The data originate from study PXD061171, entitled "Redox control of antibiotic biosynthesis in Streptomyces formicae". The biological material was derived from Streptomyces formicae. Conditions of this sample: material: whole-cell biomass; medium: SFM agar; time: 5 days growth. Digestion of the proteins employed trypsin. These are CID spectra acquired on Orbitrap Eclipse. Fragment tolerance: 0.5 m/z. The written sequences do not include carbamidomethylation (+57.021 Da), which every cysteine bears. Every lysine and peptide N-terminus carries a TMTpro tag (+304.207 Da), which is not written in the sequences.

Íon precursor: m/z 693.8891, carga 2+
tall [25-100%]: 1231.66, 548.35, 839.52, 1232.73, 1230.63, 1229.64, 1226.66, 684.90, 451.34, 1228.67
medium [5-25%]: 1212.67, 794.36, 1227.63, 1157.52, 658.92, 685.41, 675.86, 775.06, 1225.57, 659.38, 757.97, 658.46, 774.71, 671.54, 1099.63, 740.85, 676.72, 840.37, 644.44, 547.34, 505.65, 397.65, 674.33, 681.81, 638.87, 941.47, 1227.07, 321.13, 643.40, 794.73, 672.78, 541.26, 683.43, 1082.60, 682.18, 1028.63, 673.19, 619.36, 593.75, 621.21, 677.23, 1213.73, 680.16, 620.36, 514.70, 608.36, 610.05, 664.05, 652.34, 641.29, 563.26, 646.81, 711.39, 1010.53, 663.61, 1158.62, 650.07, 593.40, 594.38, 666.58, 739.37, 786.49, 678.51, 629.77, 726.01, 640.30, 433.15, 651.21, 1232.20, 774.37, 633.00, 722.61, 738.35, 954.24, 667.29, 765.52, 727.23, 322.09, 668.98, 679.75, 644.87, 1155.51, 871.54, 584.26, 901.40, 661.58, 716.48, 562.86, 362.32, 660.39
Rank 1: GADFVFSAIR [very strong, 99%]
PTMs: only the fixed ones | Calculated mass: 1385.7628 Da | Precursor mass error: +0.6 ppm | Intensity explained: 23% | Neutral mass: 1385.764 Da | Residues whose order the peaks leave open: A2-D3, F4-V5
Assigned peaks: 593.40 = y5; 839.52 = y7; 362.32 = b1; 548.35 = b3; 794.36 = b5; 941.47 = b6; 1028.63 = b7; 1099.63 = b8; 1212.67 = b9; 1010.53 = b7-18; 684.90 = prec-18^2; 840.37 = y7+i; 1213.73 = b9+i